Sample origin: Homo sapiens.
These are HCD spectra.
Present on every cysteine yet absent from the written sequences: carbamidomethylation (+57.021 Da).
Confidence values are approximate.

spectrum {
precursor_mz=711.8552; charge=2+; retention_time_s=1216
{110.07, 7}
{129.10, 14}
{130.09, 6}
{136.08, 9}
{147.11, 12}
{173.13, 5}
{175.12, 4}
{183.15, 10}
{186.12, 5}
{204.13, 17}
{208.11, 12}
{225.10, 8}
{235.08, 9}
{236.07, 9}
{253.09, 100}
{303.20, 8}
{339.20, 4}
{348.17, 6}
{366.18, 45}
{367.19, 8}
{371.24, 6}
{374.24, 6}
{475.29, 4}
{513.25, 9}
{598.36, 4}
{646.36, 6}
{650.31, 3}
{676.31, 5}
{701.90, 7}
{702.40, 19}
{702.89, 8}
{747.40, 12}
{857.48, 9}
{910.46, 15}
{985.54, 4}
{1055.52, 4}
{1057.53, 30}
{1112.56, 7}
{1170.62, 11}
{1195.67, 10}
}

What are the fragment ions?
147.11 y1+ +K
204.13 y2+ +G
303.20 y3+ +V
374.24 y4+ +A
475.29 y5+ +T
646.36 y7+ +GN
747.40 y8+ +T
910.46 y9+ +Y
1057.53 y10+ +F
1170.62 y11+ +I
253.09 b2+ +DH
366.18 b3+ +I
513.25 b4+ +F
676.31 b5+ +Y
129.10 y1-H2O+
130.09 y1-NH3+
186.12 y2-H2O+
235.08 b2-H2O+
348.17 b3-H2O+
225.10 a2+
110.07 immonium H
136.08 immonium Y

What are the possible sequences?
DHIFYTGNTAVGK (almost certain)
Probable second peptide in the scan: QPPIQSTAGAVPVR (2+, m/z 710.90): y1+ 175.12, y3+ 371.24, y9+ 857.48, y10+ 985.54, y12+ 1195.67